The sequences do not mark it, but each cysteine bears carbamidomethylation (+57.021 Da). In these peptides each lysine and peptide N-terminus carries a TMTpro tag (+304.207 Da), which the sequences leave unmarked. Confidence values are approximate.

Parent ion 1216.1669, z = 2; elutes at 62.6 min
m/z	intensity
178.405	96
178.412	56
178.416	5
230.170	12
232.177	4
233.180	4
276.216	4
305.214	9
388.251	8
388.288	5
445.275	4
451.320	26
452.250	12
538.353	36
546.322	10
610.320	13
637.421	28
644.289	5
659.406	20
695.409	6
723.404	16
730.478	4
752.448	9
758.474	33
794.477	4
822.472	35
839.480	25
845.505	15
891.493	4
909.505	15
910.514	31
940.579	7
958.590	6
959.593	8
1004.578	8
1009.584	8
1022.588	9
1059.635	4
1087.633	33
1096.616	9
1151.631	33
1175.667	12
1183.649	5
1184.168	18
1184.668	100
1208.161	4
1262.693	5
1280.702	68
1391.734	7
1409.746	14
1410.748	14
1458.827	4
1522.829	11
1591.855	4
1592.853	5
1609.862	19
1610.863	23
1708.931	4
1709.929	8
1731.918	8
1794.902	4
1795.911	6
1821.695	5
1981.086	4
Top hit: M(+15.99)GTLVSLEPSSVASDVSK
ID confidence: very strong
Precursor error: +0.8 ppm
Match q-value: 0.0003
Stretches of unproven order: G2-T3
Fragment ions: 1280.702 (y10), 538.353 (y2), 822.472 (b5), 1151.631 (b8), 758.474 (b5-CH4SO), 1087.633 (b8-CH4SO), 910.514 (y6), 637.421 (y3), 451.320 (y1), 839.480 (y5), 1610.863 (y13 13C), 659.406 (b4-CH4SO), 1609.862 (y13), 1184.168 (prec-CH4SO^2), 723.404 (b4), 909.505 (b6), 845.505 (b6-CH4SO), 1410.748 (y11 13C), 1409.746 (y11), 610.320 (b3), 452.250 (b1), 1522.829 (y12), 546.322 (b3-CH4SO), 1022.588 (b7), 752.448 (y4), 1096.616 (y8), 305.214 (intact tag), 1709.929 (y14 13C), 1009.584 (y7), 1004.578 (b7-H2O), 1391.734 (y11-H2O), 695.409 (a4), 958.590 (b7-CH4SO), 1795.911 (b15 13C), 1592.853 (b13), 1183.649 (y9), 1262.693 (y10-H2O), 1708.931 (y14), 1591.855 (y13-H2O), 445.275 (b2-CH4SO), 794.477 (a5), 891.493 (b6-H2O), 1794.902 (b15)

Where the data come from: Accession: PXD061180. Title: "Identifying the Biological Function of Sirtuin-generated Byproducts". Species sampled: Homo sapiens. Sample conditions: strain: HCT116; material: cell lysate; extract: soluble fraction after 48-58 °C heat gradient; multiplexed treatments: water control, O-acetyl-ADP-ribose, ADP-ribose, nicotinamide, NAD, AMP (1 mM each). The digest was prepared with trypsin. Note that the data were acquired on Orbitrap Fusion Lumos with HCD fragmentation.